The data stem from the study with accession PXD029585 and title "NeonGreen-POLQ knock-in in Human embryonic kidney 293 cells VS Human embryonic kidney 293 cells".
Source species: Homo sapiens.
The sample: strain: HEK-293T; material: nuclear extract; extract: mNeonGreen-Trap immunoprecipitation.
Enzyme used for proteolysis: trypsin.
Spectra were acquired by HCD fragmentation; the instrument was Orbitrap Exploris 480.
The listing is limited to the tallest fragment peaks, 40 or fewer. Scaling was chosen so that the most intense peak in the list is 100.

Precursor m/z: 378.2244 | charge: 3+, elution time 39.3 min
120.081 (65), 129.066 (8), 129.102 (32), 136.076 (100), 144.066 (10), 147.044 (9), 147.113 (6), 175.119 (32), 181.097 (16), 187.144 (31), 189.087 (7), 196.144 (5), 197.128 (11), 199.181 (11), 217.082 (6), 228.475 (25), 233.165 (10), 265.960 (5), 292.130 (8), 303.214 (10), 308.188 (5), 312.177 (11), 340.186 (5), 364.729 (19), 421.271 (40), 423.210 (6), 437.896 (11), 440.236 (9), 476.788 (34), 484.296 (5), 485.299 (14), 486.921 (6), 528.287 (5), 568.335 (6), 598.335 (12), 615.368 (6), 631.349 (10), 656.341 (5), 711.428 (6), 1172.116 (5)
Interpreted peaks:
136.076  Imm-Y
421.271  y7++
476.788  y8-NH3++
175.119  y1+
364.729  y6++
485.299  y8++
598.335  y5-NH3+
292.130  b2+
711.428  y6-NH3+
615.368  y5+
484.296  y4-NH3+
308.188  y5++
Candidates, best first:
1. YQIINGLRR [secure]
Chemical formula: C50H85N17O13
Theoretical neutral mass: 1131.6513 Da
Mass error: +0.1 ppm
Bonds covered: 5 of 8
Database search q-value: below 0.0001
From protein: Sphingomyelin phosphodiesterase 4 (SMPD4, Q9NXE4)
Location: 713-721
Species: Homo sapiens
Neutral mass: 1131.651 Da